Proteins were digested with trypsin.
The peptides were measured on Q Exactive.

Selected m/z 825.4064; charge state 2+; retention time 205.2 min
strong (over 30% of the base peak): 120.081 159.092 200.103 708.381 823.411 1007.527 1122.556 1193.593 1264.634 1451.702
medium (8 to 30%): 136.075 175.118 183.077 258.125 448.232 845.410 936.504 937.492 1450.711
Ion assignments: 175.118 = y1 +R | 448.232 = y3 +WS | 708.381 = y5 +FI | 823.411 = y6 +N[Deamidated] | 1007.527 = y8 +AI | 1122.556 = y9 +D | 1193.593 = y10 +A | 1264.634 = y11 +A | 1450.711 = y12 +W | 200.103 = b2 +AQ | 183.077 = b2-NH3 | 258.125 = WA internal | 120.081 = F immonium | 159.092 = W immonium
Rank 1: AQWAADAIN[Deamidated]FIWSR [near certain, 99%]
Mods: deamidation on N9; Chemical formula: C77H108N20O21; Neutral mass: 1648.798 Da; Order not shown by the fragments: A1-Q2, A7-I8, F10-I11, W12-S13